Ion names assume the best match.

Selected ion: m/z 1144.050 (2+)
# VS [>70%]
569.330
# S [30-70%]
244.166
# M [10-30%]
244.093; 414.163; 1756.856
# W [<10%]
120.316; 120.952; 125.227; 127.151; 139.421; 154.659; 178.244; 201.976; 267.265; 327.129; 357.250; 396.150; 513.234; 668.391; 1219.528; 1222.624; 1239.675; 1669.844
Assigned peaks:
244.166 → y2
357.250 → y3
569.330 → y5
668.391 → y6
1669.844 → y15
1756.856 → y16
244.093 → b2
1222.624 → y11-NH3
327.129 → b3-H2O
414.163 → b4-H2O
513.234 → b5-H2O
Best match: NETSVSEDSVQSDQLVPDLPK
Confidence in the match: strong, 90%
Elemental formula: C95H155N25O40
Calculated mass: 2286.0863 Da
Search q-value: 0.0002
Organism: Trichoplusia ni
Order not shown by the fragments: N1-E2, T3-V5, E7-L15, P17-D18, P20-K21

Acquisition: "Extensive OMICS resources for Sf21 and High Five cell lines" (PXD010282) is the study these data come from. The study's record names Spodoptera frugiperda and Trichoplusia ni. Experimental condition: strain: High Five; material: cells; extract: tryptic peptides, high pH reversed-phase prefractionated; method: MaxQuant Andromeda peak list, HCD FTMS. The enzyme used for digestion was trypsin. Multiply charged fragments may be listed at their singly charged m/z, since the data were charge-deconvoluted.